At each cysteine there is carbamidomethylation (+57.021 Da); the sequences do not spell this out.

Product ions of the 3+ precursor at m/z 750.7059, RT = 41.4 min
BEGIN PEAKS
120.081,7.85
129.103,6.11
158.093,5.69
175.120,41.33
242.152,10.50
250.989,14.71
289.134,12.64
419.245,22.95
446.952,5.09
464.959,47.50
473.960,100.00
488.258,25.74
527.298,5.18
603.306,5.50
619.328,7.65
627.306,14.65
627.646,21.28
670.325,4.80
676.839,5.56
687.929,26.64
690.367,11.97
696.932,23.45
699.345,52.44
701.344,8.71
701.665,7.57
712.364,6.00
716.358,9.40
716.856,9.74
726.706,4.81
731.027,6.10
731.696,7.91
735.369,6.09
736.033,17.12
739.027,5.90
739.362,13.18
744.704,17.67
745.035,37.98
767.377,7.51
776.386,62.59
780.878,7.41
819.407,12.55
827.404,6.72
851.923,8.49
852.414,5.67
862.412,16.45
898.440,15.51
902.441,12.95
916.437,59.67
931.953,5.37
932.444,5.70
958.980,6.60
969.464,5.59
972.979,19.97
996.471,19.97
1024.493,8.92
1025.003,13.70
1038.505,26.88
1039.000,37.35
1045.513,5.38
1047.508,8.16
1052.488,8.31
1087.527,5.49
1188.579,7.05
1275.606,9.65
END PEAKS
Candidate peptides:
- IQERGDQAFTEREAAEIMR: firm
Modified residues: none; Formula: C93H152N30O33S; Protein: MAP kinase-activated protein kinase 3 (MAPKAPK3, Q16644); Protein positions: 130-148; Species: Homo sapiens; Measured neutral mass: 2249.096 Da
Marked peaks:
y1 175.120
y3 419.245
y5 619.328
y6 690.367
y7 819.407
y8++ 488.258
y10++ 603.306
y11++ 676.839
y12++ 712.364
y13++ 776.386
y15++ 862.412
y17+++ 670.325
b2 242.152
b4 527.298
b6 699.345
b7 827.404
b8 898.440
b9 1045.513
b11 1275.606
b12++ 716.358
b13++ 780.878
b15++ 851.923
b16++ 916.437
b17++ 972.979
b18++ 1038.505
y1-NH3 158.093
y2-NH3 289.134
y9-NH3 1087.527
y10-NH3 1188.579
y13-H2O++ 767.377
y16-NH3++ 931.953
y17-NH3++ 996.471
prec-H2O+++ 744.704
prec-NH3+++ 745.035
Imm-F 120.081
b12++ isotope 716.856
b18++ isotope 1039.000

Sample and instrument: Organism: Homo sapiens. The digesting enzyme was trypsin. How were the ions fragmented? By HCD.